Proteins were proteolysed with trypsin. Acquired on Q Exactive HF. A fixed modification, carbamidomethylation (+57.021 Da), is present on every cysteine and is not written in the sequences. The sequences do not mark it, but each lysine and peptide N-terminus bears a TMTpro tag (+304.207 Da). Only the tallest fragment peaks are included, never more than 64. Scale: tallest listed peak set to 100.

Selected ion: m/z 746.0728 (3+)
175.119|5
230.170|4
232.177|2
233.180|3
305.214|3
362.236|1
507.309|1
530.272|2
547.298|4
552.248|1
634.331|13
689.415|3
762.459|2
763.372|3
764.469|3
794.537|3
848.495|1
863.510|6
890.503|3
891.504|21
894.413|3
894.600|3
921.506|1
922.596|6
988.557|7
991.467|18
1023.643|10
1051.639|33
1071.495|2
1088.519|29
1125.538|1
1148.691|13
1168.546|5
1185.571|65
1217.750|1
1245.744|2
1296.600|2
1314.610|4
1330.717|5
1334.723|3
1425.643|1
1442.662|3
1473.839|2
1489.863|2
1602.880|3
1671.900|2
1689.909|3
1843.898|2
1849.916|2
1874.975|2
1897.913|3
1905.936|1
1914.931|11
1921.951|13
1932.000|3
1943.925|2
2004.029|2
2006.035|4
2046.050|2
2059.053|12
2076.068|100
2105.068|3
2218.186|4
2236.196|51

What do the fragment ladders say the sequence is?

Precursor (3+) at m/z 746.0728: neutral mass 2235.197 Da.

y-ion ladder, read starting at the C-terminus, from H2O plus a proton (19.018):
y1 175.119: +156.101 = R
y ion 547.298: +372.179 = residues not identified by this step
y ion 634.331: +87.033 = S
y ion 763.372: +129.041 = E
y ion 894.413: +131.041 = M
y ion 991.467: +97.054 = P
y ion 1088.519: +97.052 = P
y ion 1185.571: +97.052 = P
y ion 1314.610: +129.039 = E
y ion 1442.662: +128.052 = Q
y ion 1874.975: +432.313 = K(+304.21)
From the last y ion up to MH+: 361.23 = G with the terminal +304.21

b ions read from the N-terminal end; the starting point is a proton (1.007):
b1 362.236: +361.229 = G with the terminal +304.21
b2 794.537: +432.301 = K(+304.21)
b3 922.596: +128.059 = Q
b4 1051.639: +129.043 = E
b5 1148.691: +97.052 = P
b6 1245.744: +97.053 = P
b8 1473.839: +228.095 = a gap, perhaps D + L/I, or E + V, or M + P, or N + N
b9 1602.880: +129.041 = E
b10 1689.909: +87.029 = S

From these steps alone: GKQEPPPMES[372.179]R.

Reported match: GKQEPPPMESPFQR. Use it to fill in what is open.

- PFQ: calculated 372.180, observed 372.179
Calculated mass 2235.197 Da; observed 2235.197 Da.

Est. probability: 99%
Assigned peaks: 175.119: y1, 547.298: y4, 634.331: y5, 763.372: y6, 894.413: y7, 991.467: y8, 1088.519: y9, 1185.571: y10, 1314.610: y11, 1442.662: y12, 1874.975: y13, 362.236: b1, 794.537: b2, 922.596: b3, 1051.639: b4, 1148.691: b5, 1245.744: b6, 1473.839: b8, 1602.880: b9, 1689.909: b10, 530.272: y4-NH3, 1071.495: y9-NH3, 1168.546: y10-NH3, 1296.600: y11-H2O, 1425.643: y12-NH3, 1671.900: b10-H2O, 894.600: a3, 1023.643: a4, 1217.750: a6, 2236.196: precursor, 552.248: int(PPPME), 305.214: intact tag